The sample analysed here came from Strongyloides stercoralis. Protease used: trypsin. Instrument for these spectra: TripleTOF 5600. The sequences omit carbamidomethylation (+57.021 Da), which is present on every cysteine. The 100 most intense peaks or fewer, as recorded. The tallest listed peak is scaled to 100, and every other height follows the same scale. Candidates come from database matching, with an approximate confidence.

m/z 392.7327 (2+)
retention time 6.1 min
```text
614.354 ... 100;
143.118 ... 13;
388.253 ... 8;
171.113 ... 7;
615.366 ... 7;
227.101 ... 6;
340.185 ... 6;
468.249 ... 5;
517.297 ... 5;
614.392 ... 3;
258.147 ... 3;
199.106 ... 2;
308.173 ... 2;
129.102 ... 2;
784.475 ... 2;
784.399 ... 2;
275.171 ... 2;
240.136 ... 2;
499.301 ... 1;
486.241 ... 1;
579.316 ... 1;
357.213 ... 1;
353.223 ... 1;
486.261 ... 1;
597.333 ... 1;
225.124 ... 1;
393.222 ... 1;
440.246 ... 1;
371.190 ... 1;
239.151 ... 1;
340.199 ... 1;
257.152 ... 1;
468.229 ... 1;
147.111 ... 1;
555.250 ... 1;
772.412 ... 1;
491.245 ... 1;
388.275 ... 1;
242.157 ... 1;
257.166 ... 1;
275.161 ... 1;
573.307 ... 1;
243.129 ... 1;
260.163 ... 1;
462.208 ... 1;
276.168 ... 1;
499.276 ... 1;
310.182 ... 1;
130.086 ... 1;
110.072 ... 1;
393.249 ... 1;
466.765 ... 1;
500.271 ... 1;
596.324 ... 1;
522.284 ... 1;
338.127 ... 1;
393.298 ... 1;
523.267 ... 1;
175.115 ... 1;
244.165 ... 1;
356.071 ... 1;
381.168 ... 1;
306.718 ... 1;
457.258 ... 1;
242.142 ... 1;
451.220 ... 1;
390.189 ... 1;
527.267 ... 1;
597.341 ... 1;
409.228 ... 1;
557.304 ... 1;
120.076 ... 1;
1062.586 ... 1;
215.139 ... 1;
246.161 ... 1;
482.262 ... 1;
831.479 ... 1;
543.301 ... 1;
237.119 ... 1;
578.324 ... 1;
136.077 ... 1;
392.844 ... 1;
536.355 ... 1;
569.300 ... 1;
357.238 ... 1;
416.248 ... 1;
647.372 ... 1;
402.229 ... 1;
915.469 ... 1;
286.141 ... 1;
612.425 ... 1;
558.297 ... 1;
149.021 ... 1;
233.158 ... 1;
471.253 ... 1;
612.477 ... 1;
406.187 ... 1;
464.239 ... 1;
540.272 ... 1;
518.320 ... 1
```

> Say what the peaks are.
y1-H2O 129.102, y1-NH3 130.086, a2 143.118, y1 147.111, b2 171.113, internal PE-CO 199.106, internal PE 227.101, y2-NH3 258.147, y2 275.171, internal PEL 340.185, y6(2+) 357.213, internal ELQ 371.190, y3 388.253, y4-NH3 500.271, y4 517.297, y5 614.354

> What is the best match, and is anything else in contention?
AVPELQK
Reliability: almost certain, 99%